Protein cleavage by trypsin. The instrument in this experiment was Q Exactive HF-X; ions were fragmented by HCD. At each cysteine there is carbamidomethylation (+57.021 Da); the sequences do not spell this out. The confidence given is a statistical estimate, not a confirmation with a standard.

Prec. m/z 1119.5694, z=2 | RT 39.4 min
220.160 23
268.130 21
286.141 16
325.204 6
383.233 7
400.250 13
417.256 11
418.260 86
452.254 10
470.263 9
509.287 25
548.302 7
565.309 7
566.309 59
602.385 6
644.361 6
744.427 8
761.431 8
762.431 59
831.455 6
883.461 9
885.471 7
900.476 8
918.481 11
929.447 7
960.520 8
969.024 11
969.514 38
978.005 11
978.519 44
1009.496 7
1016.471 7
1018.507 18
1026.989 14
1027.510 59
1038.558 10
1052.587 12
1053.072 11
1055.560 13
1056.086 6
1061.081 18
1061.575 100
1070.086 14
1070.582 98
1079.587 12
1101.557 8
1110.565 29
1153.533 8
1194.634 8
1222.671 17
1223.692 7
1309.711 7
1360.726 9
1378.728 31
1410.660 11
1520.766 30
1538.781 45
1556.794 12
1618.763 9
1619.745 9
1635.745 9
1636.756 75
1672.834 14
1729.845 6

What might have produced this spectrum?
ALPTSK(+4.03)PEGSLHSS(+79.97)PVGPSSSK(+4.03)
Assignment confidence: almost certain

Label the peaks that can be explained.
y3: 325.204
y5: 509.287
y6: 566.309
y8: 762.431
y10: 1016.471
y11: 1153.533
y14: 1410.660
y16: 1636.756
y20++: 1027.510
b4: 383.233
b5: 470.263
b6: 602.385
b12: 1222.671
b13: 1309.711
b16: 1672.834
b17: 1729.845
y2-H2O: 220.160
y6-H2O: 548.302
y8-H2O: 744.427
y9-H3PO4: 831.455
y10-H3PO4: 918.481
y11-H3PO4: 1055.560
y16-H3PO4: 1538.781
y16-H2O: 1618.763
y16-NH3: 1619.745
y20-H3PO4++: 978.519
y20-H2O++: 1018.507
b5-H2O: 452.254
b14-H3PO4: 1378.728
prec-H3PO4++: 1070.582
prec-H2O++: 1110.565
PTS-H2O internal: 268.130
PTS internal: 286.141
PTSK(+4.03) internal: 418.260
PTSK(+4.03)PE internal: 644.361